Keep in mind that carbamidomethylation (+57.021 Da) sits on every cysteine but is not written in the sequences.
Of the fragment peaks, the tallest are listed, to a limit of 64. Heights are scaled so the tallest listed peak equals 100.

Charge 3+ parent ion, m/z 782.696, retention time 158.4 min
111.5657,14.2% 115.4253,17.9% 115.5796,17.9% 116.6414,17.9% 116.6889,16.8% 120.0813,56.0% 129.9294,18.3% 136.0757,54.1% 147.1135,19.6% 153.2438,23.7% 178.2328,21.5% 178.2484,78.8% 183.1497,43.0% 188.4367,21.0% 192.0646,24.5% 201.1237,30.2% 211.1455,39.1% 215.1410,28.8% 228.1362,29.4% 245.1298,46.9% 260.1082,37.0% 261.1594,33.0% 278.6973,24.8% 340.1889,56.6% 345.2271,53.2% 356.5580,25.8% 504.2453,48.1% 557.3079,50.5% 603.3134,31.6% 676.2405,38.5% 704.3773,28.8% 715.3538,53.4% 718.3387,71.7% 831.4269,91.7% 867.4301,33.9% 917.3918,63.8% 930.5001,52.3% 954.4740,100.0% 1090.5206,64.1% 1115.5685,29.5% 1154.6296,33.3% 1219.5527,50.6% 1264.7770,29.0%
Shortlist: {"VCWDDIGAPLECVLDVENNK": 0.99}
Modified residues: only the fixed ones
Formula: C100H156N26O35S2
Backbone bonds with an ion: 12 of 19
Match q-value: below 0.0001
From protein: Peptidase S1 domain-containing protein (try-14, Q9GPA1)
Protein's organism: Caenorhabditis elegans
Peak annotations:
147.1135: y(1)
260.1082: b(2)
261.1594: y(2)
340.1889: int(PLE)
504.2453: y(4)
603.3134: y(5)
676.2405: b(5)
715.3538: y(12)²⁺
718.3387: y(6)
831.4269: y(7)
917.3918: b(8)
930.5001: y(8)
1090.5206: y(9)
1219.5527: y(10)

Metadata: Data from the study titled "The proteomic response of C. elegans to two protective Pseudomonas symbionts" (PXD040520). organism=Caenorhabditis elegans. Experimental condition: material: whole body; genotype: wild type; treatment: Pseudomonas lurida MYb11; time: 12 h post L4 (young adult); medium: peptone-free medium plates. The digesting enzyme was trypsin. Measured on Orbitrap Fusion Lumos (HCD).